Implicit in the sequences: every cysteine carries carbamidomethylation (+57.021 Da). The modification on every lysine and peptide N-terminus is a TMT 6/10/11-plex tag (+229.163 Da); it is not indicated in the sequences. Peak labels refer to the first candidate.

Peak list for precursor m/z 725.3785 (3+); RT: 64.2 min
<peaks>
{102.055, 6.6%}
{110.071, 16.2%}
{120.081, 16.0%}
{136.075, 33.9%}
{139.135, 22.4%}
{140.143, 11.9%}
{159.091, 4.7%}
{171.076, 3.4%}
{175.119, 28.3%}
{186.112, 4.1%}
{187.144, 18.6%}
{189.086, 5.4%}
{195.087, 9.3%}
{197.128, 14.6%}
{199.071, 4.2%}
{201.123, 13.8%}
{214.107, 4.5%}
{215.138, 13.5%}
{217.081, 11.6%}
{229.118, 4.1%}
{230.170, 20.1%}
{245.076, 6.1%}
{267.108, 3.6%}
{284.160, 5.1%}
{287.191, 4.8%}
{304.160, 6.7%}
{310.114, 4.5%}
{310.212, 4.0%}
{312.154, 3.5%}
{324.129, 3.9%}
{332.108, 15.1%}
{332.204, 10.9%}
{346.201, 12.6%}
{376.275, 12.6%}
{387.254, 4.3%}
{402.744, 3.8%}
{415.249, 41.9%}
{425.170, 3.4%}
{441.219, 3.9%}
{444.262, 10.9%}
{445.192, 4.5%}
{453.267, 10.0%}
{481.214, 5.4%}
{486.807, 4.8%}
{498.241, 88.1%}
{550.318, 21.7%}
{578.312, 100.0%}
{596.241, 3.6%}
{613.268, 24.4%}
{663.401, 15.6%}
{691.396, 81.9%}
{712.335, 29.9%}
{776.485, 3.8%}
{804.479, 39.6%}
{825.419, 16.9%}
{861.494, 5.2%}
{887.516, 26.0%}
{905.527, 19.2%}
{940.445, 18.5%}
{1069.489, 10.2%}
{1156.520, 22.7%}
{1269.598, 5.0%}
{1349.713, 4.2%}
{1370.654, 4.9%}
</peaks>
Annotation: imm. E at 102.055; imm. H at 110.071; imm. Y at 136.075; y1 at 175.119; internal-LT-CO at 187.144; internal-SE-CO at 189.086; internal-GH at 195.087; internal-LT-H2O at 197.128; internal-SE-H2O at 199.071; internal-LS at 201.123; internal-LT at 215.138; internal-SE at 217.081; internal-DI at 229.118; cleaved tag at 230.170; internal-ED at 245.076; internal-HE at 267.108; b1 at 287.191; y2 at 304.160; internal-DGH at 310.114; internal-GHE at 324.129; internal-SED at 332.108; a2 at 387.254; b2 at 415.249; y3 at 441.219; internal-LSED at 445.192; y4-NH3 at 481.214; y4 at 498.241; a3 at 550.318; b3 at 578.312; y5-NH3 at 596.241; y5 at 613.268; a4 at 663.401; b4 at 691.396; y6 at 712.335; a5 at 776.485; b5 at 804.479; y7 at 825.419; b6-H2O at 887.516; b6 at 905.527; y8 at 940.445; y9 at 1069.489; y10 at 1156.520; y11 at 1269.598; b10 at 1349.713; y12 at 1370.654
Peptide: GQYILTLSEDIVDGHER [0.99]
Mods: only the fixed ones
Formula: C92[13C]4H153N24[15N]O32
Theoretical neutral mass: 2173.1218 Da
Matched intensity: 85%
Bond coverage: 16 of 16
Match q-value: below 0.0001
Residues whose order the peaks leave open: none

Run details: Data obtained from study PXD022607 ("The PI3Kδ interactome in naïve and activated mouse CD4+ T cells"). Source organism: Mus musculus. Sample details: material: CD4+ T cell blasts; extract: streptavidin affinity purification; mixed: p110δ-AviTag vs control pull-down, unstimulated vs TCR-stimulated. Digestion enzyme: trypsin. The instrument in this experiment was Q Exactive Plus; ions were fragmented by HCD.